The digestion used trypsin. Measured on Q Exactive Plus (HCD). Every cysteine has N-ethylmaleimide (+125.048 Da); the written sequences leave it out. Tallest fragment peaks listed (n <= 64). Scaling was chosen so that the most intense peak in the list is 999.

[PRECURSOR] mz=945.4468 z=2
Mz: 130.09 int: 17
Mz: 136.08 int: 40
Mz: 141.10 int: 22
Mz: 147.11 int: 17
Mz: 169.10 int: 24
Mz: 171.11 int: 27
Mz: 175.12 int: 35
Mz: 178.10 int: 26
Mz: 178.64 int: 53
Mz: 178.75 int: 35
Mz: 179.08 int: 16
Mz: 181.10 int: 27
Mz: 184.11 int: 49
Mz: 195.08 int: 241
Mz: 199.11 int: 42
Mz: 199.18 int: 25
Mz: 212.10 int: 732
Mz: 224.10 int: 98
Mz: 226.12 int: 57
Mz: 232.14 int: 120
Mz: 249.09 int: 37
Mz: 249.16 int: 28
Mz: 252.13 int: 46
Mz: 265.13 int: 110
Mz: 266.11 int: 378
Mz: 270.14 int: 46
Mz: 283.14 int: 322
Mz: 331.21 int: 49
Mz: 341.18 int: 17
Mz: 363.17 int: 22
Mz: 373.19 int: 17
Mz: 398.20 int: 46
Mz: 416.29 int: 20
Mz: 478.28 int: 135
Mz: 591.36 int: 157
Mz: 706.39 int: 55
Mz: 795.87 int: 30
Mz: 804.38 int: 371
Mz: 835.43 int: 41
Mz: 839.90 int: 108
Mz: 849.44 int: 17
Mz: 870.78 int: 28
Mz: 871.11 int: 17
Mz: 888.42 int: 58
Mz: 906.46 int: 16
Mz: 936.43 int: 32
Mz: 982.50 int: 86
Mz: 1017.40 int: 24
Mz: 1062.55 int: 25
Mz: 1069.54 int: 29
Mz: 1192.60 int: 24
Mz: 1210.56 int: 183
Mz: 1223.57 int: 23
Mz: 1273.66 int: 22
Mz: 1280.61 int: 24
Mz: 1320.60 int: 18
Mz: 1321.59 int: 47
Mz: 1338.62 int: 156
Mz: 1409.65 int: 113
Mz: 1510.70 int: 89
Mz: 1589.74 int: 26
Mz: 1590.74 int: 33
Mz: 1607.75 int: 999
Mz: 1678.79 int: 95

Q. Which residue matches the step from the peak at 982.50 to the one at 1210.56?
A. Observed difference: 228.06. Matching residue: cysteine (C) with N-ethylmaleimide. Residue mass: 228.06.

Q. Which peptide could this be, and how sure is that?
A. {"NPAPTAQCFEDIFVGR": "near certain, 99%"}

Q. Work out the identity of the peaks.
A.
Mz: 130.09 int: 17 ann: none
Mz: 136.08 int: 40 ann: none
Mz: 141.10 int: 22 ann: internal PA-CO
Mz: 147.11 int: 17 ann: none
Mz: 169.10 int: 24 ann: internal PA
Mz: 171.11 int: 27 ann: internal PT-CO
Mz: 175.12 int: 35 ann: y1
Mz: 178.10 int: 26 ann: none
Mz: 178.64 int: 53 ann: none
Mz: 178.75 int: 35 ann: none
Mz: 179.08 int: 16 ann: none
Mz: 181.10 int: 27 ann: internal PT-H2O
Mz: 184.11 int: 49 ann: a2
Mz: 195.08 int: 241 ann: b2-NH3
Mz: 199.11 int: 42 ann: internal PT
Mz: 199.18 int: 25 ann: none
Mz: 212.10 int: 732 ann: b2
Mz: 224.10 int: 98 ann: none
Mz: 226.12 int: 57 ann: none
Mz: 232.14 int: 120 ann: y2
Mz: 249.09 int: 37 ann: none
Mz: 249.16 int: 28 ann: none
Mz: 252.13 int: 46 ann: internal APT-H2O
Mz: 265.13 int: 110 ann: b3-H2O
Mz: 266.11 int: 378 ann: b3-NH3
Mz: 270.14 int: 46 ann: internal APT
Mz: 283.14 int: 322 ann: b3
Mz: 331.21 int: 49 ann: y3
Mz: 341.18 int: 17 ann: internal APTA
Mz: 363.17 int: 22 ann: b4-NH3
Mz: 373.19 int: 17 ann: none
Mz: 398.20 int: 46 ann: internal PTAQ
Mz: 416.29 int: 20 ann: none
Mz: 478.28 int: 135 ann: y4
Mz: 591.36 int: 157 ann: y5
Mz: 706.39 int: 55 ann: y6
Mz: 795.87 int: 30 ann: y13-NH3++
Mz: 804.38 int: 371 ann: y13++
Mz: 835.43 int: 41 ann: y7
Mz: 839.90 int: 108 ann: y14++
Mz: 849.44 int: 17 ann: none
Mz: 870.78 int: 28 ann: none
Mz: 871.11 int: 17 ann: none
Mz: 888.42 int: 58 ann: y15++
Mz: 906.46 int: 16 ann: none
Mz: 936.43 int: 32 ann: p-H2O++
Mz: 982.50 int: 86 ann: y8
Mz: 1017.40 int: 24 ann: none
Mz: 1062.55 int: 25 ann: none
Mz: 1069.54 int: 29 ann: none
Mz: 1192.60 int: 24 ann: none
Mz: 1210.56 int: 183 ann: y9
Mz: 1223.57 int: 23 ann: none
Mz: 1273.66 int: 22 ann: none
Mz: 1280.61 int: 24 ann: none
Mz: 1320.60 int: 18 ann: y10-H2O
Mz: 1321.59 int: 47 ann: y10-NH3
Mz: 1338.62 int: 156 ann: y10
Mz: 1409.65 int: 113 ann: y11
Mz: 1510.70 int: 89 ann: y12
Mz: 1589.74 int: 26 ann: y13-H2O
Mz: 1590.74 int: 33 ann: y13-H2O M+1
Mz: 1607.75 int: 999 ann: y13
Mz: 1678.79 int: 95 ann: y14

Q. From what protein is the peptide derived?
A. Intermembrane lipid transfer protein Vps13 (Vps13, A1Z713), residues 2110 to 2125.

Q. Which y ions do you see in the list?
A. y1, y2, y3, y4, y5, y6, y7, y8, y9, y10, y11, y12, y13, y14 and y15.

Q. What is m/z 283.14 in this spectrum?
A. The ion b3 accounts for m/z 283.14: the first 3 residues (NPA), charge 1+.

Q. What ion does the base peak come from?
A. For m/z 1607.75, the assignment is y13: the last 13 residues (PTAQCFEDIFVGR), charge 1+.